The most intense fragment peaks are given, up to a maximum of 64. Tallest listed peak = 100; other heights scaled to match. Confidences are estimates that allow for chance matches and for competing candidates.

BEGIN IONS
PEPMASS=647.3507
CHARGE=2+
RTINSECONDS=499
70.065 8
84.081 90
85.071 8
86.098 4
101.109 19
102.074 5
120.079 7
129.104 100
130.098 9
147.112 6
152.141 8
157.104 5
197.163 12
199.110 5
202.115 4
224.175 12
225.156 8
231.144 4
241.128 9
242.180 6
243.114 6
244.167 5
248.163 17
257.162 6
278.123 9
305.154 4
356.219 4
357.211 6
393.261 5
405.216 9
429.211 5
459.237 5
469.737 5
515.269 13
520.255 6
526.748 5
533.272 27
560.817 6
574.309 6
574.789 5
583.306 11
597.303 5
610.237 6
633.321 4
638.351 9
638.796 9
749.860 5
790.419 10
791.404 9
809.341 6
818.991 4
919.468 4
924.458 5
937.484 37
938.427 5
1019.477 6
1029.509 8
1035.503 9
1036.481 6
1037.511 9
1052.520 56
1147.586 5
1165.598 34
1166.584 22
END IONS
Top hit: KLDFTRPGMTK
Confidence: 99%
Chemical formula: C57H96N16O16S | Error: -3.3 ppm | Matched intensity: 72% | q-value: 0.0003 | Protein match: Protein app1-like (LOC113219250, A0A7M7MU02) | Position in protein: 48-58 | Protein's organism: Apis mellifera | Neutral mass: 1292.687 Da | Stretches of unproven order: T5-R6, P7-M9
Peak identities: y1 = 147.112, y2 = 248.163, y5 = 533.272, y7 = 790.419, y8 = 937.484, y9 = 1052.520, y10 = 1165.598, y10^2 = 583.306, b2 = 242.180, b3 = 357.211, b10 = 1147.586, b10^2 = 574.309, y1-H2O = 129.104, y5-H2O = 515.269, y8-H2O = 919.468, y9-NH3 = 1035.503, y10-NH3^2 = 574.789, b2-H2O = 224.175, b2-NH3 = 225.156, b9-NH3 = 1029.509, a1 = 101.109, parent-H2O^2 = 638.351, int(FTR) = 405.216, int(DFTR) = 520.255, P immonium = 70.065, K-NH3 immonium = 84.081, L/I immonium = 86.098, F immonium = 120.079, y10 isotope = 1166.584

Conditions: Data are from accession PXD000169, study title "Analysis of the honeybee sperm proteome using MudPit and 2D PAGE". The material is from Apis mellifera. Sample conditions: material: sperm; time: adult male, 2-3 weeks after emergence; method: MudPIT, strong cation exchange then C18, Agilent QTOF. Proteolysis was carried out with trypsin.